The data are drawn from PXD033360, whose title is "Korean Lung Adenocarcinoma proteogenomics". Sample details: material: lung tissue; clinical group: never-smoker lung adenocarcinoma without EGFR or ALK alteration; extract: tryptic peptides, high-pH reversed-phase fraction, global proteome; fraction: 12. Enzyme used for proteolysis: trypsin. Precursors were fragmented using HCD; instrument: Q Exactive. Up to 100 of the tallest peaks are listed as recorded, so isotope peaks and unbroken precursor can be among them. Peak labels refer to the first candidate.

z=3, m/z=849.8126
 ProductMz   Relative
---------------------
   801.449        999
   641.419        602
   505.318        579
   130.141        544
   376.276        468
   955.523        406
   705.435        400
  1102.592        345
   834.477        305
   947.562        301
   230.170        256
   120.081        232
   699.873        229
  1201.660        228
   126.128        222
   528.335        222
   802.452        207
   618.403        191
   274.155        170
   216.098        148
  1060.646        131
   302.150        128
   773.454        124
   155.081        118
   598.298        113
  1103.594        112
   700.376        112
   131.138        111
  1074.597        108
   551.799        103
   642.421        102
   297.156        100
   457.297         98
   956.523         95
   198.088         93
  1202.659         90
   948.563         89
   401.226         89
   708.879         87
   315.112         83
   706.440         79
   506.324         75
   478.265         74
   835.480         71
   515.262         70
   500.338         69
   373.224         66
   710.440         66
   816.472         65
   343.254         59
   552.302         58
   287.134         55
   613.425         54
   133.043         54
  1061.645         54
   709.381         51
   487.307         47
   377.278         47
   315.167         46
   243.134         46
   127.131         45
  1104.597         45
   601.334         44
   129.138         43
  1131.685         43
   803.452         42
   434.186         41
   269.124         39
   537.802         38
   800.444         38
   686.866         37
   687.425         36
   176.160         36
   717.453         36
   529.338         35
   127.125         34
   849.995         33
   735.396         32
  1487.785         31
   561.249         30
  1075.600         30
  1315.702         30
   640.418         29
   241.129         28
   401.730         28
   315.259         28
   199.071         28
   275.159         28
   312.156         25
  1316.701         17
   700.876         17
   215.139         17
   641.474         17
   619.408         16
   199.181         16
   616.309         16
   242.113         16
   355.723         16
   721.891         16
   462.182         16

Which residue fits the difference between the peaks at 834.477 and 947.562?
The peaks are 113.085 apart, matching leucine or isoleucine (L/I) with residue mass 113.084.

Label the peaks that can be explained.
376.276: y_1, 505.318: y_2, 618.403: y_3, 705.435: y_4, 834.477: y_5, 947.562: y_6, 1060.646: y_7, 1131.685: y_8, 343.254: b_1, 457.297: b_2, 528.335: b_3, 641.419: b_4, 801.449: b_5, 955.523: b_7, 1102.592: b_8, 1201.660: b_9, 1315.702: b_10, 1487.785: b_12, 487.307: y_2-H2O, 687.425: y_4-H2O, 816.472: y_5-H2O, 315.259: a_1, 500.338: a_3, 613.425: a_4, 773.454: a_5, 1074.597: a_8, 155.081: internal PG, 198.088: internal NT-H2O, 215.139: internal LE-CO, 216.098: internal NT, 243.134: internal LE, 269.124: internal NTA-H2O, 287.134: internal NTA, 297.156: internal VNT-H2O, 302.150: internal PGF, 315.112: internal C(cam)PG, 315.167: internal VNT, 462.182: internal C(cam)PGF, 515.262: internal PGFVN, 616.309: internal PGFVNT, 120.081: imm. F, 133.043: imm. C(cam), 230.170: whole tag, 126.128: reporter ion, 127.125: reporter ion, 127.131: reporter ion, 129.138: reporter ion, 130.141: reporter ion, 131.138: reporter ion, 377.278: y_1 isotope, 506.324: y_2 isotope, 529.338: b_3 isotope, 619.408: y_3 isotope, 642.421: b_4 isotope, 706.440: y_4 isotope, 802.452: b_5 isotope, 803.452: b_5 2nd isotope, 835.480: y_5 isotope, 948.563: y_6 isotope, 956.523: b_7 isotope, 1061.645: y_7 isotope, 1075.600: a_8 isotope, 1103.594: b_8 isotope, 1104.597: b_8 2nd isotope, 1202.659: b_9 isotope, 1316.701: b_10 isotope

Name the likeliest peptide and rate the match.
(tmt)-LNAIC(cam)PGFVNTAILESIEK(tmt), probability 0.99